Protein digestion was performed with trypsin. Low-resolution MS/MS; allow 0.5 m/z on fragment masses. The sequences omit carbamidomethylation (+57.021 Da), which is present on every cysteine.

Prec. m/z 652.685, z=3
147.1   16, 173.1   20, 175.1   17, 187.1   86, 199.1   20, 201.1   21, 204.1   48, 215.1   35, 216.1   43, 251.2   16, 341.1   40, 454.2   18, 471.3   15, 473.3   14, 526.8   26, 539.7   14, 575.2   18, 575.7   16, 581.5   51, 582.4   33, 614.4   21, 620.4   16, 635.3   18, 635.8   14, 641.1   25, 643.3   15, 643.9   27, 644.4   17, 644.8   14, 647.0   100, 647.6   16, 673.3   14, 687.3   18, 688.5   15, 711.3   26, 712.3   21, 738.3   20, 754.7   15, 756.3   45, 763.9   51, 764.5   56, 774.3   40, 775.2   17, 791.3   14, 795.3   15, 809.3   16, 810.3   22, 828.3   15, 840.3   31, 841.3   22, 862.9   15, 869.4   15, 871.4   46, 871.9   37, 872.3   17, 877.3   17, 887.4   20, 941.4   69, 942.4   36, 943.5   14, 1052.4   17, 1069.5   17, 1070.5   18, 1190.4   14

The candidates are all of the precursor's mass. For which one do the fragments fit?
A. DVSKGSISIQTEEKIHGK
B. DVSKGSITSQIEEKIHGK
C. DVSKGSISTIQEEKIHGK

A, sequence DVSKGSISIQTEEKIHGK.

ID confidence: confident
Peak assignments:
147.1,y1
187.1,a2
204.1,y2
215.1,b2
216.1,b4(2+)
341.1,y3
454.2,y4
471.3,y8(2+)
581.5,y16(3+)
614.4,b12-H2O(2+) or y17(3+)
635.3,y11(2+)
647.0,precursor-H2O(3+)
687.3,b7
711.3,y6
756.3,b8-H2O
763.9,y14(2+)
774.3,b8
775.2,b8 13C
828.3,y15(2+)
840.3,y7
869.4,b9-H2O
871.4,y16(2+)
877.3,b16(2+)
887.4,b9
941.4,y8
942.4,y8 13C
1069.5,y9